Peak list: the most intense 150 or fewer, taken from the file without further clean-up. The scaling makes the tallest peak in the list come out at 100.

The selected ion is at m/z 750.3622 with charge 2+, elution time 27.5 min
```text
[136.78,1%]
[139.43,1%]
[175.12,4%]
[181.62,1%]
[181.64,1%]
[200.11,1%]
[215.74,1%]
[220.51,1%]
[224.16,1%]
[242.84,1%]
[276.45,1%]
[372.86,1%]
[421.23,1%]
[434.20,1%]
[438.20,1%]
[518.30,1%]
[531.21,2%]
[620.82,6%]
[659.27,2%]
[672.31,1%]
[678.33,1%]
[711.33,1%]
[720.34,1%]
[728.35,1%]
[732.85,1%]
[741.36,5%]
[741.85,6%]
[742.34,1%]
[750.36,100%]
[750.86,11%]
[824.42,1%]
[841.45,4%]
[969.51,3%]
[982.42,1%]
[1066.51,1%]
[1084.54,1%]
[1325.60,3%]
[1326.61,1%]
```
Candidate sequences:
  GSDRDGAPPENTKR: 99%
Matched intensity: 93%
Bond coverage: 7 of 13
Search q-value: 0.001
Residues whose order the peaks leave open: G1-S2, G6-A7, P8-E10, N11-K13
Ion assignments:
mz,ion
175.12,y1
421.23,y7^2+
438.20,PPEN internal
518.30,y4
531.21,b5
620.82,y11^2+
659.27,b7
678.33,y12^2+
741.36,precursor-H2O^2+
741.85,precursor-NH3^2+
742.34,precursor-NH3^2+ isotope
750.36,precursor^2+
750.86,precursor^2+ isotope
824.42,y7-NH3
841.45,y7
969.51,y9
982.42,b10
1066.51,y10-H2O
1084.54,y10
1325.60,b13
1326.61,b13 isotope

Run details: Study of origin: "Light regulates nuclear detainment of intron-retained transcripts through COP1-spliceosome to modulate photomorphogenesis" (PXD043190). The biological material was derived from Arabidopsis thaliana. The study asks how light and the E3 ligase COP1 control intron retention and nuclear detainment of intron-retained transcripts through the spliceosome during Arabidopsis seedling photomorphogenesis. For this proteomics part, tagged dominant cop1-6 suppressor proteins (DCS1–DCS6) were immunoprecipitated from overexpression lines, and co-purified proteins were identified to define the DCS interactomes and their links to the spliceosome. Experimental condition: genotype: DCS1 overexpression (YFP tag); treatment: immunoprecipitation bait DCS1 (YFP tag). Enzyme used for proteolysis: trypsin. MS instrument: Orbitrap Fusion | fragmentation: HCD.